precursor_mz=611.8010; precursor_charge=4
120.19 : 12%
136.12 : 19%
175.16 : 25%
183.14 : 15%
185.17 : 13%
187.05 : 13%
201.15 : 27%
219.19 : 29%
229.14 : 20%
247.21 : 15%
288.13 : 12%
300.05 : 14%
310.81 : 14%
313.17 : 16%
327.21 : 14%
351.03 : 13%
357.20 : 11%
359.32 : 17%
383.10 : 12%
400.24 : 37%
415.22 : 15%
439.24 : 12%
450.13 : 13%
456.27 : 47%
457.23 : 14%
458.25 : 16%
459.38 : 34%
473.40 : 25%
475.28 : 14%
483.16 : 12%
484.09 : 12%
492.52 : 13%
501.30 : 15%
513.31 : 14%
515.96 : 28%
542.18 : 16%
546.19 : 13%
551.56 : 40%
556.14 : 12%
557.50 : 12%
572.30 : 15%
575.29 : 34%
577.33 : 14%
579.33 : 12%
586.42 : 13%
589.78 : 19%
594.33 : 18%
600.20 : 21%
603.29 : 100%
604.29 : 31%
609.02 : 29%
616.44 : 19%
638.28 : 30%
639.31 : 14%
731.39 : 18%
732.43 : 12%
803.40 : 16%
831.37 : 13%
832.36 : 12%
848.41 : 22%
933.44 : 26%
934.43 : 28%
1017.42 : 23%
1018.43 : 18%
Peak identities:
- 603.29: b5
- 456.27: b4
- 551.56: y10-H3PO4++
- 400.24: y3
- 459.38: y8-H3PO4++
- 575.29: a5
- 604.29: b5 M+1
- 638.28: y5
- 175.16: y1
- 1017.42: b9
- 848.41: y7
- 600.20: y10++
- 1018.43: b9 M+1
- 803.40: a7
- 501.30: y4
- 639.31: y5 M+1
- 457.23: b4 M+1
- 327.21: b3
- 831.37: b7
- 120.19: imm. F
- 439.24: b4-NH3 or y11+++
Hits:
1. RGIEFPMADLDALS[Phospho]PIHTPQR: confident
Modifications: phosphorylation on S14; Molecular formula: C104H167N30O34PS; Precursor error: +1.2 ppm; Bond coverage: 11 of 20; Protein's organism: Mus musculus; Neutral mass: 2443.175 Da

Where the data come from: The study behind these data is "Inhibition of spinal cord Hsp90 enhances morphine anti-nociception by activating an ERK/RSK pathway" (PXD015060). Sample source (organism): Mus musculus. Experimental condition: material: spinal cord lysate; extract: SDS-PAGE gel slice, in-gel trypsin digest. Instrument | Orbitrap Fusion Lumos. Fragments were measured at unit resolution, so match them within 0.5 m/z.